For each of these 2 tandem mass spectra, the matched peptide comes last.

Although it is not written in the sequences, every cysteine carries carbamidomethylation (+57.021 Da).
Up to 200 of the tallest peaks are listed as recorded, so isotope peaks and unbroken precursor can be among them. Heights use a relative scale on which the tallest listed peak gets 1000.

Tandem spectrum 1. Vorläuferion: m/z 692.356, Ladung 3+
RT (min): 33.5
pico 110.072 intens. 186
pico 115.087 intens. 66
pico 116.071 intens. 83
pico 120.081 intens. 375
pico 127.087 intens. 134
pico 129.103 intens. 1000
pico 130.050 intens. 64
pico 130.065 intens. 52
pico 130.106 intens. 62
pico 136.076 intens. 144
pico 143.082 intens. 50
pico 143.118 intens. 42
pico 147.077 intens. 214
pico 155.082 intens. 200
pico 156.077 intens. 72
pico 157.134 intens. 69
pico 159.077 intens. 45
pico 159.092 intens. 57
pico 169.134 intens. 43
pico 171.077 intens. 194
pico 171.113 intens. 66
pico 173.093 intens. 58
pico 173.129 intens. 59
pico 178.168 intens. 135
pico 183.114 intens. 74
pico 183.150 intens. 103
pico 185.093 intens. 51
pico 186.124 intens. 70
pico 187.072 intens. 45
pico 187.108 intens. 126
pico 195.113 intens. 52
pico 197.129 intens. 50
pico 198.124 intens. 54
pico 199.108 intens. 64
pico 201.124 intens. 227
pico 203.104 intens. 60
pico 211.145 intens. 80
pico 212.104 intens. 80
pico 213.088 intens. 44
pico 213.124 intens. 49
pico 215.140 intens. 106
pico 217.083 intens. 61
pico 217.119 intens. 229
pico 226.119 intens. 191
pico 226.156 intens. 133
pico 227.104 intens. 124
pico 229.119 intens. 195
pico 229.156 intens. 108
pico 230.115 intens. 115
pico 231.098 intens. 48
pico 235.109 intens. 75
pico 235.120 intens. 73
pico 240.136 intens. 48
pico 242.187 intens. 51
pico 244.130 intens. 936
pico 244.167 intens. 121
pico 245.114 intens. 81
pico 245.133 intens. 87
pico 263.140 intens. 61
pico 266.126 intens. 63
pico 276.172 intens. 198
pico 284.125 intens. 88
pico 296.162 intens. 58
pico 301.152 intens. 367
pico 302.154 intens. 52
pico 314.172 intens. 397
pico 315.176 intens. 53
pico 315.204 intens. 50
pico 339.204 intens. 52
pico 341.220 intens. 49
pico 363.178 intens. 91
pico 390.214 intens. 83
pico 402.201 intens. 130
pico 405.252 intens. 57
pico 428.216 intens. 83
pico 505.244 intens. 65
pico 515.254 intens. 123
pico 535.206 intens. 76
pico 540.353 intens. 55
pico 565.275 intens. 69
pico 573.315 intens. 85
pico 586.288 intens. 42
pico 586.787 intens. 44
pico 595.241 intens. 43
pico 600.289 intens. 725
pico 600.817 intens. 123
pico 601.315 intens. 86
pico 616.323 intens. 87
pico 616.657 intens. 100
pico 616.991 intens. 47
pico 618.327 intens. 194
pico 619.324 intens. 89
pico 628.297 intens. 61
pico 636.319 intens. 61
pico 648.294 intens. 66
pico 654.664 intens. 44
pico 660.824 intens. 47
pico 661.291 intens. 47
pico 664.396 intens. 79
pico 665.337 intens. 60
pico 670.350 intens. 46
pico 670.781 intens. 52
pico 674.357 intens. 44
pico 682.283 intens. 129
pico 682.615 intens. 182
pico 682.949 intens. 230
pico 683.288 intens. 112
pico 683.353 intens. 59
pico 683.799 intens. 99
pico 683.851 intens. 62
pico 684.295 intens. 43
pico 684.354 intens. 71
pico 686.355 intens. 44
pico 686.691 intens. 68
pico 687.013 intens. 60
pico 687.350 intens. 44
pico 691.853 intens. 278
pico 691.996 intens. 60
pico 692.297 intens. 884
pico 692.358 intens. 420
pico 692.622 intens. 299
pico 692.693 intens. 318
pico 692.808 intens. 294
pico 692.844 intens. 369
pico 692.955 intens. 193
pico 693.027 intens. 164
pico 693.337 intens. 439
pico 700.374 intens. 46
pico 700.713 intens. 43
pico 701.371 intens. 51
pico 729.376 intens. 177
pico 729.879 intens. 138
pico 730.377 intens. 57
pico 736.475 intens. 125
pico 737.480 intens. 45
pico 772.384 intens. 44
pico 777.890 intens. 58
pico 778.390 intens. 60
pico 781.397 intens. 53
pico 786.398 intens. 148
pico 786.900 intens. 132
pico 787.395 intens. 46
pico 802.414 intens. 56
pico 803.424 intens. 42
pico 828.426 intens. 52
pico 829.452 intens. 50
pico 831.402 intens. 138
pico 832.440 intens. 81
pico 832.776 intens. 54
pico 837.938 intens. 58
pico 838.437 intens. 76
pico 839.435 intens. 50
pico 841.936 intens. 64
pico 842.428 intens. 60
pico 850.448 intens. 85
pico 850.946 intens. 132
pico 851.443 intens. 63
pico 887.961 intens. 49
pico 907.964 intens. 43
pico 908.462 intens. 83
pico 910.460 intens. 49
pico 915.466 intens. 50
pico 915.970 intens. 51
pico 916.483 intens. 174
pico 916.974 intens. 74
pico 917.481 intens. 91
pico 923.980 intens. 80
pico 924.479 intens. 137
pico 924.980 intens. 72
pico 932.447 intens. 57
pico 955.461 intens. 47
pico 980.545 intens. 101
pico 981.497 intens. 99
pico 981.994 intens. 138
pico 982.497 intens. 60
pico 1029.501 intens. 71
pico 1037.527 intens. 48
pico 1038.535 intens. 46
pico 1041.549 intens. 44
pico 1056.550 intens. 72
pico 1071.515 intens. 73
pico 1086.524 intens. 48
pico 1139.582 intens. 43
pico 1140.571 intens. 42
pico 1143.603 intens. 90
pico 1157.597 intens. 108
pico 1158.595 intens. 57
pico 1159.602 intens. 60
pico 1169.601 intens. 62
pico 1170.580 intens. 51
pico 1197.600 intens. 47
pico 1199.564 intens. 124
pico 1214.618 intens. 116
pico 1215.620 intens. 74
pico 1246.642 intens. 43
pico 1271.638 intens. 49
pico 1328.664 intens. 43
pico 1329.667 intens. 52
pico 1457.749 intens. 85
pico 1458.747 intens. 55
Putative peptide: LDFKNPNSDKSKWLTGPQ 0.99
Theoretical neutral mass: 2074.0484 Da | Protein match: Enolase 1 (ENO1, P00924) | Residues the ladder does not order: P6-N7, S8-K12, W13-L14
Assignments: 120.08 -> immonium F; 130.05 -> y_1-NH3; 147.08 -> y_1; 159.09 -> immonium W; 201.12 -> a_2; 226.12 -> y_2-H2O; 227.10 -> y_2-NH3; 229.12 -> b_2; 244.13 -> y_2; 245.13 -> y_2 M+1; 284.13 -> y_3-NH3; 301.15 -> y_3; 302.15 -> y_3 M+1; 390.21 -> int(FKN); 402.20 -> y_4; 505.24 -> int(DFKN); 616.32 -> y_16+++; 616.66 -> y_16+++ M+1; 616.99 -> y_16+++ M+2; 618.33 -> b_5; 654.66 -> y_17+++; 683.35 -> y_6-H2O; 686.36 -> prec-H2O+++; 686.69 -> prec-NH3+++; 692.36 -> prec+++; 692.69 -> prec+++ M+1; 701.37 -> y_6; 729.38 -> y_13++; 729.88 -> y_13++ M+1; 730.38 -> y_13++ M+2; 772.38 -> b_13-NH3++; 777.89 -> y_14-NH3++; 778.39 -> y_14-NH3++ M+1; 786.40 -> y_14++; 786.90 -> y_14++ M+1; 787.40 -> y_14++ M+2; 841.94 -> y_15-NH3++; 850.45 -> y_15++; 850.95 -> y_15++ M+1; 851.44 -> y_15++ M+2; 887.96 -> b_15++; 907.96 -> b_16-NH3++; 908.46 -> b_16-NH3++ M+1; 915.47 -> y_16-NH3++; 915.97 -> y_16-NH3++ M+1; 923.98 -> y_16++; 924.48 -> y_16++ M+1; 924.98 -> y_16++ M+2; 981.50 -> y_17++; 981.99 -> y_17++ M+1; 982.50 -> y_17++ M+2; 1246.64 -> y_11; 1457.75 -> y_13; 1458.75 -> y_13 M+1

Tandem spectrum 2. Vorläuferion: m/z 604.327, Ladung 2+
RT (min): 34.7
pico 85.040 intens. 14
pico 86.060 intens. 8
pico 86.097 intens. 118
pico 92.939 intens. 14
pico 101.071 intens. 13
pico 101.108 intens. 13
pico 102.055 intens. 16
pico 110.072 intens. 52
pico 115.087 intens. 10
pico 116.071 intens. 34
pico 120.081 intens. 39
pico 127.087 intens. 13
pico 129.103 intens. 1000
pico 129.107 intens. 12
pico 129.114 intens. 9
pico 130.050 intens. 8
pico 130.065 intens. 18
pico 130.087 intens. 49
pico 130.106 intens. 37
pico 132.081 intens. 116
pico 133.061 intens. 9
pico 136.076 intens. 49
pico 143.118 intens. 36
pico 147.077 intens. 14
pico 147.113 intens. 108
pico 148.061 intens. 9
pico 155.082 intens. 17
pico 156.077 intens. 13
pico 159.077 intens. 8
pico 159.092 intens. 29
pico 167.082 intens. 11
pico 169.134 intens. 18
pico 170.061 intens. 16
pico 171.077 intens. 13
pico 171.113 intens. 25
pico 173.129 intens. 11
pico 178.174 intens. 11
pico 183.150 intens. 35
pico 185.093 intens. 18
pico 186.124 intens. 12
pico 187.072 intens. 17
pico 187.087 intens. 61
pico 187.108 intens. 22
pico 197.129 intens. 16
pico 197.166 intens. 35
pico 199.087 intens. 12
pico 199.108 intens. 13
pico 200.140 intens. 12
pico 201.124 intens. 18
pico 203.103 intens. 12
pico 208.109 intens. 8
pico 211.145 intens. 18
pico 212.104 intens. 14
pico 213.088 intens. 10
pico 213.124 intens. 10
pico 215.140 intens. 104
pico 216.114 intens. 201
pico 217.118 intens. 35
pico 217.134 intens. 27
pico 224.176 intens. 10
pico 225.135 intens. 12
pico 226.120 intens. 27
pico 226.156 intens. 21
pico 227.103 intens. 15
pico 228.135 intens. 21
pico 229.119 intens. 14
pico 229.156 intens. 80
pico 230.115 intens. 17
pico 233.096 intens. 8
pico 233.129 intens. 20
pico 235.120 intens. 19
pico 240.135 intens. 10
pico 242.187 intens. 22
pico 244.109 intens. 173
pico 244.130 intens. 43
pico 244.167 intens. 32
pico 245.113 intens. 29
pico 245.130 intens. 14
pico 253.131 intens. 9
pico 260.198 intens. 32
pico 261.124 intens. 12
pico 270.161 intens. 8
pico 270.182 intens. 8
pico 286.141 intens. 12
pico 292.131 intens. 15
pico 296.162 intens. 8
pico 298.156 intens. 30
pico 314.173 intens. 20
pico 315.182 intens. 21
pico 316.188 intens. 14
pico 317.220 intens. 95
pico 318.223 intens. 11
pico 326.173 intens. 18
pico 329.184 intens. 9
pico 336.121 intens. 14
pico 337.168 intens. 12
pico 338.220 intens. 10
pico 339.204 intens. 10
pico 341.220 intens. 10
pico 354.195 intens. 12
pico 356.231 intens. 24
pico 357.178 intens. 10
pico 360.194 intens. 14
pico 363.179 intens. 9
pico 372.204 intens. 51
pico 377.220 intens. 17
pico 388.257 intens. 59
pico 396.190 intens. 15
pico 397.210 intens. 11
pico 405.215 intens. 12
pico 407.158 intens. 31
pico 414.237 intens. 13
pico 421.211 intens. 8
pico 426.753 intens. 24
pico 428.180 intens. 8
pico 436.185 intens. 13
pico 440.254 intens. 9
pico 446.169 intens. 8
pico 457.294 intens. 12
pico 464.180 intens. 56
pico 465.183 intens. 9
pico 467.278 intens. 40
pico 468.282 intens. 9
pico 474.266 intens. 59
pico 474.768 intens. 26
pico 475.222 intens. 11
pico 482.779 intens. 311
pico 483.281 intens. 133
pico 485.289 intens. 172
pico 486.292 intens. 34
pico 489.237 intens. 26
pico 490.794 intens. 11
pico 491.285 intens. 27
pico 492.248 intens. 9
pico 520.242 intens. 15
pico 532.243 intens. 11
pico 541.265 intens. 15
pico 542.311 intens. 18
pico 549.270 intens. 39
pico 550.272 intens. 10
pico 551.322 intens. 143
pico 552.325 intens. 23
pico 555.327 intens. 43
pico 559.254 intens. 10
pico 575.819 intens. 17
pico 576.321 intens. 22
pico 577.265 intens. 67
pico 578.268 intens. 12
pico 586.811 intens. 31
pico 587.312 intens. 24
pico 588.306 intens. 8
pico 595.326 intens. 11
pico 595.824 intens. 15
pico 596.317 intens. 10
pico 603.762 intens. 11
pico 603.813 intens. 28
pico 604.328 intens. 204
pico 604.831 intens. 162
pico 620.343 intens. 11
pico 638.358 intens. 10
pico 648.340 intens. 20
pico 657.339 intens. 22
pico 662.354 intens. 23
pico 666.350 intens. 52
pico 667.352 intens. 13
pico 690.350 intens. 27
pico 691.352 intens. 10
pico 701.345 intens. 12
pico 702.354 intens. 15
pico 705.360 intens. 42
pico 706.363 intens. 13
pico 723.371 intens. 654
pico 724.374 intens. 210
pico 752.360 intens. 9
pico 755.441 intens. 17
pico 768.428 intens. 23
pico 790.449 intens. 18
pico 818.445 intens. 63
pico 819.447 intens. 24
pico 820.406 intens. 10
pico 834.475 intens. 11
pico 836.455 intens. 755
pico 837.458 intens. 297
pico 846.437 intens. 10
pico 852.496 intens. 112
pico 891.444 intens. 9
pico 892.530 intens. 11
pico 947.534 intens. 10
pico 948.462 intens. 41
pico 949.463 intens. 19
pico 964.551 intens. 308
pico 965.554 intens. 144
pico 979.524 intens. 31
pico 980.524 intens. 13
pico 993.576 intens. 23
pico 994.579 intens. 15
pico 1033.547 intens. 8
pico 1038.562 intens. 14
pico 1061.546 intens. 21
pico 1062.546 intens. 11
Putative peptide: GWKIGDYAGIK 0.99
Theoretical neutral mass: 1206.6397 Da | Protein match: Alcohol dehydrogenase 1 (ADH1, P00330) | Residues the ladder does not order: none
Assignments: 86.10 -> immonium L/I; 101.11 -> immonium K; 129.10 -> y_1-H2O; 130.09 -> y_1-NH3; 136.08 -> immonium Y; 143.12 -> int(IG-CO); 147.11 -> y_1; 159.09 -> immonium W; 171.11 -> int(IG); 216.11 -> a_2; 217.12 -> a_2 M+1; 242.19 -> y_2-H2O; 244.11 -> b_2; 245.11 -> b_2 M+1; 260.20 -> y_2; 286.14 -> int(IGD); 292.13 -> int(YAG); 315.18 -> int(WK); 317.22 -> y_3; 318.22 -> y_3 M+1; 336.12 -> int(GDY); 354.20 -> b_3-H2O; 372.20 -> b_3; 388.26 -> y_4; 405.22 -> int(YAGI); 407.16 -> int(GDYA); 414.24 -> int(KIGD); 457.29 -> a_4; 467.28 -> b_4-H2O; 468.28 -> b_4-H2O M+1; 474.27 -> y_9-NH3++; 474.77 -> y_9-NH3++ M+1; 482.78 -> y_9++; 483.28 -> y_9++ M+1; 485.29 -> b_4; 486.29 -> b_4 M+1; 542.31 -> b_5; 551.32 -> y_5; 552.33 -> y_5 M+1; 575.82 -> y_10++; 576.32 -> y_10++ M+1; 595.33 -> prec-H2O++; 595.82 -> prec-H2O++ M+1; 604.33 -> prec++; 604.83 -> prec++ M+1; 648.34 -> y_6-H2O; 657.34 -> b_6; 666.35 -> y_6; 667.35 -> y_6 M+1; 705.36 -> y_7-H2O; 706.36 -> y_7-H2O M+1; 723.37 -> y_7; 724.37 -> y_7 M+1; 818.45 -> y_8-H2O; 819.45 -> y_8-H2O M+1; 820.41 -> b_7; 836.46 -> y_8; 837.46 -> y_8 M+1; 891.44 -> b_8; 948.46 -> b_9; 949.46 -> b_9 M+1; 964.55 -> y_9; 965.55 -> y_9 M+1; 1033.55 -> a_10; 1061.55 -> b_10; 1062.55 -> b_10 M+1

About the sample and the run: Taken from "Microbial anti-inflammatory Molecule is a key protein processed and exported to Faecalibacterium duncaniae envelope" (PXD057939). Taxon: Faecalibacterium duncaniae. The study characterises the localisation and processing of the anti-inflammatory protein MAM in Faecalibacterium duncaniae A2-165. Culture supernatant peptides were sampled across growth (6, 9, 18, 25 h; four replicate cultures), and envelope and cytoplasmic fractions and a LiCl surface extract were profiled by proteomics. Recorded for this sample: strain: A2-165; medium: BHIS-GAC (brain heart infusion, yeast extract, glucose, acetate, cysteine); material: culture supernatant; extract: Oasis HLB solid-phase extraction, 10 kDa filtrate (peptides); time: 25 h (late stationary phase). Proteolytic digestion was not part of the sample preparation. Data were collected with HCD fragmentation on Orbitrap Fusion Lumos.